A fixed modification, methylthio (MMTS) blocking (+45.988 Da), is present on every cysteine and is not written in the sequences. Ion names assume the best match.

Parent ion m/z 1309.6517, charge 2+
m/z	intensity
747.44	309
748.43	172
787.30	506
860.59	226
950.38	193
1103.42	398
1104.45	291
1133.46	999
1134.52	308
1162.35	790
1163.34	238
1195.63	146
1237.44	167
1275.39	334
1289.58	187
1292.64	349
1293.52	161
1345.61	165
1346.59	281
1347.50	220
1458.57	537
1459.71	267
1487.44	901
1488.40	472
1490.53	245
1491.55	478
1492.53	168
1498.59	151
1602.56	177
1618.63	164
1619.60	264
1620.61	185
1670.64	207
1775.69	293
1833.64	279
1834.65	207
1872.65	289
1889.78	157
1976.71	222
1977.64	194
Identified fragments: y7+ = 747.44; y8+ = 860.59; y10+ = 1103.42; y11+ = 1289.58; y12+ = 1346.59; y14+ = 1490.53; y15+ = 1618.63; b15-NH3+ = 1498.59; y7+ isotope = 748.43; y10+ isotope = 1104.45; y12+ isotope = 1347.50
Best candidate: TQLQTASNGVQGSGWGWLGINSQTK (confidence 90%)
Modifications: none
Elemental formula: C113H176N34O38
Precursor mass error: +0.1 ppm
Share of listed intensity explained: 22%
Backbone bonds with an ion: 7 of 24
Neutral mass: 2617.289 Da

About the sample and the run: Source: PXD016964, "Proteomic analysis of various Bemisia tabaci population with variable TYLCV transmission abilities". Species: Bemisia tabaci. Sample conditions: material: whole adult insects; medium: cotton seedlings. Protease: trypsin. Measurements were performed with LTQ Orbitrap Velos as the instrument. Low-resolution MS/MS; allow 0.5 m/z on fragment masses.